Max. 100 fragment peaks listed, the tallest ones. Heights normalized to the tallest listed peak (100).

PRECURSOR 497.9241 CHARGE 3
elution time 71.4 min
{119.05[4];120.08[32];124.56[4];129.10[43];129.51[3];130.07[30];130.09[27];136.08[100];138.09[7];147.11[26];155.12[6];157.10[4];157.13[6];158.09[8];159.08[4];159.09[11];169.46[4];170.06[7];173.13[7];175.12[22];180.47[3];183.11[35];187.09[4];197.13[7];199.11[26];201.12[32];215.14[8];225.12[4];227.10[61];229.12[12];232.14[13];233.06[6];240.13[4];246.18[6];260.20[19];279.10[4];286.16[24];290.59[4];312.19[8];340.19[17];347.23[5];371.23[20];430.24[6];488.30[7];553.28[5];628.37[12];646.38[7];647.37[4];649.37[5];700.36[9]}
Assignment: EVPEIYDGTVELK
Posterior probability: 65%
Other contenders: EVPEIYDGTVEIK 25%
The I/L forms fit the peaks equally well.
Neutral mass: 1490.750 Da
Peak annotations, assuming the first: immonium Y (136.08), y1-18 (129.10), a2 (201.12), y1-17 (130.09), y1 (147.11), y3-18 (371.23), y2 (260.20), PEI internal (340.19), y6-18 (628.37), b2 (229.12), y4 (488.30), y6 (646.38)

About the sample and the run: Source species: Priestia megaterium NBRC 15308 = ATCC 14581. The study examines the expression of two isoleucyl-tRNA synthetase genes (ileS1, constitutive; ileS2, stress-induced and conferring mupirocin resistance) in Priestia megaterium. Cells were grown under control conditions and with mupirocin, and their proteomes were analysed. Proteolysis: trypsin. Spectra were acquired on Q Exactive.